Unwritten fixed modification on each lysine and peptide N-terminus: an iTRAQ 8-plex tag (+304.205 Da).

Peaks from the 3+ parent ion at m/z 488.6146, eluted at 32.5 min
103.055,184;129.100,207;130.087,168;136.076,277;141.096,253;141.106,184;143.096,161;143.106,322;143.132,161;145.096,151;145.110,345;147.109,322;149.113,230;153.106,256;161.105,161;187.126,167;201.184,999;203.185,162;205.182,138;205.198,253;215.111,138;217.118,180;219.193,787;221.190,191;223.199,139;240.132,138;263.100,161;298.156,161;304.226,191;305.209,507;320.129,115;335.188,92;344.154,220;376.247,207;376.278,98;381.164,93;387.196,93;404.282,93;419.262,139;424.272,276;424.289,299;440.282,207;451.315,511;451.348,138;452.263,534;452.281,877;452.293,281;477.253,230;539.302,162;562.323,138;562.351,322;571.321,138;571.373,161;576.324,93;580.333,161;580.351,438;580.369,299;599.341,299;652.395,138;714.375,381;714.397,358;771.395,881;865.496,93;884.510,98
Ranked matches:
- FFDGIEK - very strong, 99%
Monoisotopic mass: 1462.8281 Da
Mass error: -4.2 ppm
Backbone bonds with an ion: 6 of 6
Protein: Indolepyruvate oxidoreductase subunit IorA (TEU_00505, A0A097QR43)
Location: 296-302
Observed mass: 1462.822 Da
Order not fixed by the main ion series: none
Labelled peaks:
* 451.315 = y1
* 580.369 = y2
* 865.496 = y5
* 452.281 = b1
* 599.341 = b2
* 714.375 = b3
* 771.395 = b4
* 884.510 = b5
* 562.351 = y2-H2O
* 424.289 = a1
* 571.373 = a2
* 320.129 = int(FDG)
* 305.209 = whole tag

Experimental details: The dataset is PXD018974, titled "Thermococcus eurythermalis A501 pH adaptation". The sample material stems from Thermococcus eurythermalis. Proteolytic enzyme: trypsin. Acquired on TripleTOF 5600.